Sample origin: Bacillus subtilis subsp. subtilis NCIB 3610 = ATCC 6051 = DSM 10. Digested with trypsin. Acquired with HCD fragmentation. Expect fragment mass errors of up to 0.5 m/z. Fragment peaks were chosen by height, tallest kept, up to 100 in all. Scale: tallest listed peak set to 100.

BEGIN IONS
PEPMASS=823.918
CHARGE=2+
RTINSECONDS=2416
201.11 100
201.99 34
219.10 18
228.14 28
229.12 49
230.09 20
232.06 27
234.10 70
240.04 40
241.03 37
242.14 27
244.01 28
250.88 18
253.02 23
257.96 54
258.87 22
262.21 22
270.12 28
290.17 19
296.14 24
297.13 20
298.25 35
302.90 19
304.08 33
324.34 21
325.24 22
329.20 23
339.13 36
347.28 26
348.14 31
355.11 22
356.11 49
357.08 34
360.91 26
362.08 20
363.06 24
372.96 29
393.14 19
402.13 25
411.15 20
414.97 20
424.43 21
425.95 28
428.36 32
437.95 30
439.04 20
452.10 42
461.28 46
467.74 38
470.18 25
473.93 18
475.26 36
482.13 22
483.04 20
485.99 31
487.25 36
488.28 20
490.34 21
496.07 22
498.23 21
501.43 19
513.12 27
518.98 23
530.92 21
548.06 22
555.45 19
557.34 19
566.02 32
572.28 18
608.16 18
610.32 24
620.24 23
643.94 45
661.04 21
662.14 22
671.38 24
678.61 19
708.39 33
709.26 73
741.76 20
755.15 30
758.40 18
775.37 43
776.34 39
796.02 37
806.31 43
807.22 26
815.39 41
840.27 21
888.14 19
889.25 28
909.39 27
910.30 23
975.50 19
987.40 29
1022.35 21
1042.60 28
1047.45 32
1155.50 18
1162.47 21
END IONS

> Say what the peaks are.
234.10 = y2 +SK; 347.28 = y3 +L; 461.28 = y4 +N; 775.37 = y7 +SNL; 975.50 = y9 +SI; 229.12 = b2 +DL; 557.34 = y5-NH3; 671.38 = y6-NH3; 758.40 = y7-NH3; 339.13 = b3-H2O; 201.11 = a2; 329.20 = a3 or y3-H2O

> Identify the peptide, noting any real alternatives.
1) DLQEDASISNLNLSK, probability 99%